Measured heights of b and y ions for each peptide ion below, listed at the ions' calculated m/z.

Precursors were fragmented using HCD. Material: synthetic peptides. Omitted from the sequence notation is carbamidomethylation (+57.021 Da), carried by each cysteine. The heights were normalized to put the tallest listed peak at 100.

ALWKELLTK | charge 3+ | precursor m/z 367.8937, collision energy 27
147.113 22 y_1
181.126 1 y_3 2+
185.128 25 b_2
248.160 38 y_2
361.245 22 y_3
366.237 8 y_6 2+
371.218 2 b_6 2+
427.760 4 b_7 2+
459.276 100 y_7 2+
474.329 15 y_4
499.303 2 b_4
515.818 24 y_8 2+
603.371 71 y_5
628.345 7 b_5
731.466 66 y_6
741.429 5 b_6
917.545 8 y_7

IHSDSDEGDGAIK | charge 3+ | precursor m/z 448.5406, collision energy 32
147.113 38 y_1
227.108 2 b_4 2+
251.150 70 b_2
260.197 33 y_2
270.624 3 b_5 2+
328.138 3 b_6 2+
331.234 8 y_3
338.182 10 b_3
388.255 58 y_4
392.659 2 b_7 2+
453.209 21 b_4
503.282 25 y_5
540.241 21 b_5
560.304 100 y_6
655.268 64 b_6
689.346 20 y_7
784.311 3 b_7
804.373 2 y_8
1084.418 1 b_11

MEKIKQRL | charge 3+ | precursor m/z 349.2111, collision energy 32
132.102 1 y_1
261.090 1 b_2
272.682 4 y_4 2+
288.203 11 y_2
329.224 4 y_5 2+
393.271 12 y_6 2+
416.262 47 y_3
457.793 11 y_7 2+
544.357 100 y_4
657.441 72 y_5
785.536 2 y_6

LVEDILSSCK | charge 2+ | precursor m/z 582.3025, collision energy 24
147.113 2 y_1
213.160 48 b_2
307.143 3 y_2
342.202 7 b_3
394.175 8 y_3
457.229 10 b_4
476.226 5 y_8 2+
481.208 24 y_4
525.760 4 y_9 2+
570.313 9 b_5
594.292 26 y_5
683.397 4 b_6
707.376 8 y_6
770.429 1 b_7
822.403 22 y_7
951.445 100 y_8
1050.514 10 y_9

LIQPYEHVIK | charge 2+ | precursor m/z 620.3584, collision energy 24
147.113 4 y_1
227.175 23 b_2
260.197 3 y_2
355.234 33 b_3
443.245 3 y_7 2+
496.324 3 y_4
507.274 18 y_8 2+
563.816 4 y_9 2+
788.430 3 y_6
885.483 100 y_7
1013.541 19 y_8
1093.604 3 b_9

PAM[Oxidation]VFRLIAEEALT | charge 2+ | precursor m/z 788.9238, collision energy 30
120.066 5 y_1
169.097 7 b_2
233.150 16 y_2
316.133 11 b_3
415.201 6 b_4
416.231 6 b_7 2+
472.773 10 b_8 2+
508.292 13 y_9 2+
562.269 2 b_5
572.813 38 b_10 2+
637.334 100 b_11 2+
672.853 51 b_12 2+
718.370 4 b_6
729.395 1 b_13 2+
831.455 8 b_7
859.477 2 y_8
944.539 21 b_8
1015.576 15 y_9
1144.618 10 b_10
1162.647 4 y_10
1261.715 3 y_11
1273.661 11 b_11
1344.698 31 b_12
1457.782 1 b_13

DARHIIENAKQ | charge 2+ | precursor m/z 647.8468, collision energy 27
147.076 68 y_1
187.071 6 b_2
275.171 28 y_2
343.172 8 b_3
346.208 10 y_3
460.251 13 y_4
475.246 32 b_8 2+
480.231 4 b_4
510.765 43 b_9 2+
574.812 100 b_10 2+
589.294 18 y_5
590.333 48 y_10 2+
593.315 21 b_5
702.378 9 y_6
706.399 31 b_6
835.442 22 b_7
949.485 20 b_8
952.521 4 y_8
1020.522 53 b_9